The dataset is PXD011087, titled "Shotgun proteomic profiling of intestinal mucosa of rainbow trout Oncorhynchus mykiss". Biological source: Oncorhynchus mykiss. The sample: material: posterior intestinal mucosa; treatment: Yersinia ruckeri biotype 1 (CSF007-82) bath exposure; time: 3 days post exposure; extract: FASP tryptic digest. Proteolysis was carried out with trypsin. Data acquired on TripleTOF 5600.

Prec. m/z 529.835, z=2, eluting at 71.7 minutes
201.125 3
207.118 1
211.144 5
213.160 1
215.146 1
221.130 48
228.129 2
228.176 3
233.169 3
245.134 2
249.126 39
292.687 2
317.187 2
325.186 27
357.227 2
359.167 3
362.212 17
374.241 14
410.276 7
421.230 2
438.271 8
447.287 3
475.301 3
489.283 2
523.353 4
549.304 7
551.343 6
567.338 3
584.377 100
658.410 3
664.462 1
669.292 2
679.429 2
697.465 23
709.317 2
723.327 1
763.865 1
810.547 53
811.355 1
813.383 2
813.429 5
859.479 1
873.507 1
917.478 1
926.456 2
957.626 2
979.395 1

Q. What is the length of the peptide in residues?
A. It has 9 residues.

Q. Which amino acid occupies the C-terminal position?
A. Residue: lysine (K).

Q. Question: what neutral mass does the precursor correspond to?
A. The value is 1057.655 Da, the product of (m/z − 1.00728) and 2.

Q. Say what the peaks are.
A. 374.241 is y_3, 584.377 is y_5, 292.687 is y_5 2+, 697.465 is y_6, 810.547 is y_7, 957.626 is y_8, 249.126 is b_2, 362.212 is b_3, 475.301 is b_4, 221.130 is a_2, 211.144 is internal-IP, 325.186 is internal-PIN, 438.271 is internal-IPIN

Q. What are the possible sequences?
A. TFLIPINIK
Confidence: 0.99

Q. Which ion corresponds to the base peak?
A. The identity of the m/z 584.377 peak is y_5: the last 5 residues (PINIK), charge 1+.

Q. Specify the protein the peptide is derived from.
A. Cadherin 17, LI cadherin (liver-intestine) (LOC110535663, A0A8K9UYX7), residues 819 to 827 (shared; other genes: 1).

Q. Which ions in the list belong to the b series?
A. b2, b3 and b4.

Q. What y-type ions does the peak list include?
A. y3, y5, y6, y7 and y8.